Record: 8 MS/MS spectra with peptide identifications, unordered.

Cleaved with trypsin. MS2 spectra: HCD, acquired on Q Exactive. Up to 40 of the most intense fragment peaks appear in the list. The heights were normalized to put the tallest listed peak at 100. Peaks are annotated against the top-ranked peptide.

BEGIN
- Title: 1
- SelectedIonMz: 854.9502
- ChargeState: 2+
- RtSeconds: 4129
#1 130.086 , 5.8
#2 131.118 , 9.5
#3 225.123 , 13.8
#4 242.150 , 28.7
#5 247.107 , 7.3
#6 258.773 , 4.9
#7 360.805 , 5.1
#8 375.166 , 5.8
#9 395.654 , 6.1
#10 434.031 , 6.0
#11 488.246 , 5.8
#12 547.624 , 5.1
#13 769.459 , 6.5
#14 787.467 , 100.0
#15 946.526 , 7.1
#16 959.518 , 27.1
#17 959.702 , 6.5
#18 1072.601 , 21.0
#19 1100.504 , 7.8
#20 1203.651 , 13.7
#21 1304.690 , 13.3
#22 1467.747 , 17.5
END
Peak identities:
787.467	y7
959.518	y9 +GD
1072.601	y10 +I
1203.651	y11 +M
1304.690	y12 +T
1467.747	y13 +Y
242.150	b2 +IQ
769.459	y7-H2O
225.123	b2-NH3
488.246	b4-H2O
Proposed peptides:
1) IQYTMIGDPTLTISR: 0.90
Mass error: -0.4 ppm | Observed mass: 1707.886 Da | Order not shown by the fragments: I1-Q2, G7-D8, P9-R15

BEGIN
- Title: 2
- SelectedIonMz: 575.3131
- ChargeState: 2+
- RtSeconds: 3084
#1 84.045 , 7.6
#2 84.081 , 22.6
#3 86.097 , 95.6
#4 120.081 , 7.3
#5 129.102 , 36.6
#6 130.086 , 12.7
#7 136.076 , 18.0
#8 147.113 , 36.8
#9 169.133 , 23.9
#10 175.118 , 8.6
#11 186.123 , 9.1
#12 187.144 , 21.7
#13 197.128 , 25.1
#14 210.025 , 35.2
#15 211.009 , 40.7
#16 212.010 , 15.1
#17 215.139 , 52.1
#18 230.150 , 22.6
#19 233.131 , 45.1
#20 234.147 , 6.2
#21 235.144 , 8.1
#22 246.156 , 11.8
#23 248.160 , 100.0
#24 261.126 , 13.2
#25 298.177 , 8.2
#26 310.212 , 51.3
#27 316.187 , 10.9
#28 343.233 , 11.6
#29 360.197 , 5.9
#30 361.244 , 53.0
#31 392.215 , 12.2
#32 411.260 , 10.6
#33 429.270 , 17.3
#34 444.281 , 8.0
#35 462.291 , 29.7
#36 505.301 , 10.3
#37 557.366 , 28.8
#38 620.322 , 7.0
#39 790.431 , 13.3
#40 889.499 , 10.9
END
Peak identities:
147.113	y1 +K
234.147	y2 +S
392.215	y4 +GT
505.301	y5 +I
620.322	y6 +D
790.431	y8 +GL
889.499	y9 +V
261.126	b2 +M[+15.9949]I
360.197	b3 +V
129.102	y1-H2O
130.086	y1-NH3
197.128	b2-CH4SO
233.131	a2
84.081	imm K-NH3
86.097	imm L/I
Proposed peptides:
1) M[+15.9949]IVGLDIGTSK: 0.99
Mass error: +0.5 ppm | Observed mass: 1148.612 Da | Order not shown by the fragments: M1-I2, G4-L5, G8-T9

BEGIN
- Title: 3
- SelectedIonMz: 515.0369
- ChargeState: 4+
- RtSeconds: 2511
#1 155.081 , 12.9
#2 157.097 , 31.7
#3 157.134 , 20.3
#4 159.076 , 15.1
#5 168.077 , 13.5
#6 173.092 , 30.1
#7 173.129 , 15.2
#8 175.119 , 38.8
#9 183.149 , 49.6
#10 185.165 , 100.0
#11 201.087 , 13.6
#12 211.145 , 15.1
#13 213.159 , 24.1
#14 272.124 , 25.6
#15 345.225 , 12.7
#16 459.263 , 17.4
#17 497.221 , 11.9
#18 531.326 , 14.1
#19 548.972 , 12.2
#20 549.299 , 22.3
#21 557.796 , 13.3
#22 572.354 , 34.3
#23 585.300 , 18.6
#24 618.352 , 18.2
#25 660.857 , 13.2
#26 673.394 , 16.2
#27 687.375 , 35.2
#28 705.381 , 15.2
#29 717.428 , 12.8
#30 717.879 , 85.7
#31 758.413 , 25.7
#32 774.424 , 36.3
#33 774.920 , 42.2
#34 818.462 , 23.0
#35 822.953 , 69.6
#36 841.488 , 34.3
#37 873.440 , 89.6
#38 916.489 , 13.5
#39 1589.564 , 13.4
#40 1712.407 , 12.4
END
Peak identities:
175.119	y1 +R
531.326	y5
673.394	y7 +AA
841.488	y9 +PA
660.857	y13++
717.879	y15++ +GG
774.424	y16++ +L
822.953	y17++ +P
548.972	y17+++
213.159	b2 +VI
185.165	a2
774.920	y16++ 13C
Proposed peptides:
1) VIAEPLGGAHRDPAAAAATIR: 0.90
Mass error: +0.4 ppm | Observed mass: 2056.118 Da | Order not shown by the fragments: V1-I2, A3-E4, A9-D12, P13-A14, A17-I20

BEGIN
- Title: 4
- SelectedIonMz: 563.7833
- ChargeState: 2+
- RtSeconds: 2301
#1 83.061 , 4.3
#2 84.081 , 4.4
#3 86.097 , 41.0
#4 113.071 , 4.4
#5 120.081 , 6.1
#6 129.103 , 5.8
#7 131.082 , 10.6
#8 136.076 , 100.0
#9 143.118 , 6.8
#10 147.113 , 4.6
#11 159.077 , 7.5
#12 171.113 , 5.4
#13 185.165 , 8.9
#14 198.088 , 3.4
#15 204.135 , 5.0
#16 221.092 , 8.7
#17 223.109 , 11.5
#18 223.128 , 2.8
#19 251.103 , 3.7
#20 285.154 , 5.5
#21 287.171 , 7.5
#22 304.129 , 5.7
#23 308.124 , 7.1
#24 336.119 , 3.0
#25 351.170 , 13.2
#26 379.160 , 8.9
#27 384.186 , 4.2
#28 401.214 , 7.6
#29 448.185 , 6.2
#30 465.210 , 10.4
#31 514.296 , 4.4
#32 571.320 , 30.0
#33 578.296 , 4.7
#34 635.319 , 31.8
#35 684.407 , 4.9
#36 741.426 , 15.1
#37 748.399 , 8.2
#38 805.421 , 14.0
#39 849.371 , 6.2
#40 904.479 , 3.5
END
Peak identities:
147.113	y1 +K
204.135	y2 +G
351.170	y3 +M[+15.9949]
465.210	y4 +N
578.296	y5 +L
635.319	y6 +G
748.399	y7 +I
805.421	y8 +G
159.077	b2 +AS
379.160	b4 +YG
129.103	y1-H2O
287.171	y3-CH4SO
401.214	y4-CH4SO
448.185	y4-NH3
514.296	y5-CH4SO
571.320	y6-CH4SO
684.407	y7-CH4SO
741.426	y8-CH4SO
304.129	b3-H2O
131.082	a2
143.118	GI-CO internal
171.113	GI internal
221.092	YG internal
223.109	SY-CO internal
251.103	SY internal
285.154	GLN internal
308.124	SYG internal
84.081	imm K-NH3
86.097	imm L/I
136.076	imm Y
Proposed peptides:
1) ASYGIGLNM[+15.9949]GK: 0.99
Mass error: +2.8 ppm | Observed mass: 1125.552 Da | Order not shown by the fragments: A1-S2

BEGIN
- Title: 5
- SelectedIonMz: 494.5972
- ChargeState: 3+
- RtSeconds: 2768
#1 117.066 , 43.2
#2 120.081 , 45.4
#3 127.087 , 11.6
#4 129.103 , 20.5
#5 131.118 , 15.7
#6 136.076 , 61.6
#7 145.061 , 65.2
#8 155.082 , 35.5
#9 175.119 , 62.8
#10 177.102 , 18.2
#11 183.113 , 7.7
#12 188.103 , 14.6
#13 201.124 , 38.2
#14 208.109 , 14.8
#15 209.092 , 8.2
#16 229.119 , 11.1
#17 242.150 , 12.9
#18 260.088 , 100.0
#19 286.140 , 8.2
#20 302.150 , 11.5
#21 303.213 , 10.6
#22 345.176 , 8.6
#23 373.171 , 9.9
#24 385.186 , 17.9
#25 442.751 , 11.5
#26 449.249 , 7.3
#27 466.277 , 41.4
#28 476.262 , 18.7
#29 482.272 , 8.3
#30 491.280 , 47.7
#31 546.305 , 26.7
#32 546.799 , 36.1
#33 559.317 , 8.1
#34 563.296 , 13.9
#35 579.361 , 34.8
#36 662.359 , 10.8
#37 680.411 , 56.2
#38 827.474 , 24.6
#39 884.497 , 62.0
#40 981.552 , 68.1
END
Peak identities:
175.119	y1 +R
303.213	y2 +K
466.277	y3 +Y
579.361	y4 +I
680.411	y5 +T
827.474	y6 +F
884.497	y7 +G
442.751	y7++
981.552	y8 +P
491.280	y8++
145.061	b2 +SG
260.088	b3 +D
373.171	b4 +L
449.249	y3-NH3
482.272	y8-H2O++
546.305	y9-H2O++
546.799	y9-NH3++
117.066	a2
345.176	a4
127.087	PG-CO internal
155.082	PG internal
201.124	DL-CO internal
229.119	DL internal
242.150	LQ internal
286.140	GDL internal
302.150	PGF internal
120.081	imm F
136.076	imm Y
Proposed peptides:
1) SGDLQPGFTIYKR: 0.99
Mass error: +1.6 ppm | Observed mass: 1480.770 Da | Order not shown by the fragments: S1-G2

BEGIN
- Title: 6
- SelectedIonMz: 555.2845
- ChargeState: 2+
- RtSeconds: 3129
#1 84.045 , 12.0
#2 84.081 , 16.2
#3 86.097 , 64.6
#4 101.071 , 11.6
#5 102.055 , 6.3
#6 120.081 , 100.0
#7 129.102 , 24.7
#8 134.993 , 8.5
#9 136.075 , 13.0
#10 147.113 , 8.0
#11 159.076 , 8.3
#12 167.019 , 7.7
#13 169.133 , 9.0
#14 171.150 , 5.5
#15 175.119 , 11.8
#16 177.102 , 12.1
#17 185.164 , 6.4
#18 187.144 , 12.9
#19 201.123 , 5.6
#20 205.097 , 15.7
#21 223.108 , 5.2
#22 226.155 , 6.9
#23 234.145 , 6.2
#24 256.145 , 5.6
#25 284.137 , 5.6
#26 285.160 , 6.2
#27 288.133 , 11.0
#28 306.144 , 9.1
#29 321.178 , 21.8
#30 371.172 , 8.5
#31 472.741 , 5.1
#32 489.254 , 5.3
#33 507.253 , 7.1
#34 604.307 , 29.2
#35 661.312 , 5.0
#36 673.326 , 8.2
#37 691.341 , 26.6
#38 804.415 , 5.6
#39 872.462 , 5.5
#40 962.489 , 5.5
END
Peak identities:
147.113	y1 +K
234.145	y2 +S
321.178	y3 +S
507.253	y4 +W
604.307	y5 +P
691.341	y6 +S
804.415	y7 +I
962.489	y9 +GT
205.097	b2 +FG
306.144	b3 +T
129.102	y1-H2O
489.254	y4-H2O
673.326	y6-H2O
472.741	y9-H2O++
288.133	b3-H2O
177.102	a2
159.076	GT internal
201.123	IS internal
256.145	PW-CO internal
284.137	PW internal
371.172	SPW internal
84.081	imm K-NH3
86.097	imm L/I
120.081	imm F
Proposed peptides:
1) FGTISPWSSK: 0.99
Mass error: -0.8 ppm | Observed mass: 1108.554 Da | Order not shown by the fragments: none

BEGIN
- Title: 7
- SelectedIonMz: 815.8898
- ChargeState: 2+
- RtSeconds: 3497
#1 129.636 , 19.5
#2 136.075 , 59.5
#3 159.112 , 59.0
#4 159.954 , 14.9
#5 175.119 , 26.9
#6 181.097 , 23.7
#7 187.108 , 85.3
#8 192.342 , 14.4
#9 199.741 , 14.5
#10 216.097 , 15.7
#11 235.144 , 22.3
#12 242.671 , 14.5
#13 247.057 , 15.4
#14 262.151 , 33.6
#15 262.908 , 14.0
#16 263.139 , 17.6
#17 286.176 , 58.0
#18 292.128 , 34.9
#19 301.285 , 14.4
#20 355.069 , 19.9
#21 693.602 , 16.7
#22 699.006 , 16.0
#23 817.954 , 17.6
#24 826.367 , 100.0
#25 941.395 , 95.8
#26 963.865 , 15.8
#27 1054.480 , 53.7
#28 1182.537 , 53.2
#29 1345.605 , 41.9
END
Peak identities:
175.119	y1 +R
262.151	y2 +S
826.367	y7
941.395	y8 +D
1054.480	y9 +I
1182.537	y10 +Q
1345.605	y11 +Y
187.108	b2 +SV
286.176	b3 +V
159.112	a2
216.097	QS internal
235.144	VY-CO internal
263.139	VY internal
292.128	YQ internal
136.075	imm Y
Proposed peptides:
1) SVVYQIDGQSYESR: 0.99
Mass error: +1.0 ppm | Observed mass: 1629.765 Da | Order not shown by the fragments: S1-V2, G8-E12

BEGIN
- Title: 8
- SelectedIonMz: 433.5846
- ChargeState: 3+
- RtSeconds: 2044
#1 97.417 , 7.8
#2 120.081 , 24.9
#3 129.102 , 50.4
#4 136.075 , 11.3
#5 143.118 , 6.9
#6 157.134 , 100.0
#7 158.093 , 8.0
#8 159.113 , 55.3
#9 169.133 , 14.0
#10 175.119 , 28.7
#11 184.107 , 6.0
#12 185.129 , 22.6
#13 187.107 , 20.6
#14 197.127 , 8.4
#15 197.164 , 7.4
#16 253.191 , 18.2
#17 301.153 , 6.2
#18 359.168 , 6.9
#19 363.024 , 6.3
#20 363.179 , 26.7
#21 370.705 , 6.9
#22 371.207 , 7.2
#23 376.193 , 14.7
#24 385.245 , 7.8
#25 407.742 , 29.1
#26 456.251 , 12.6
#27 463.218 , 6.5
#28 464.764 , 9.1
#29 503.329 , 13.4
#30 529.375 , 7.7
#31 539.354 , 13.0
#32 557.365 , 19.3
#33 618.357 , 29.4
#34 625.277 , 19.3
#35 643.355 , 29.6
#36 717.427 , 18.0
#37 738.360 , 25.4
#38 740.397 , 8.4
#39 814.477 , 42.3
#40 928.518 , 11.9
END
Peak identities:
175.119	y1 +R
503.329	y4 +TKV
618.357	y5 +D
717.427	y6 +V
814.477	y7 +P
407.742	y7++
928.518	y8 +N
464.764	y8++
185.129	b2 +AI
158.093	y1-NH3
456.251	y8-NH3++
157.134	a2
159.113	SV-CO internal
169.133	PV-CO internal
187.107	SV internal
197.127	PV internal
301.153	SVN internal
Proposed peptides:
1) AISVNPVDTKVR: 0.99
Mass error: -2.6 ppm | Observed mass: 1297.732 Da | Order not shown by the fragments: A1-I2, S3-V4, T9-V11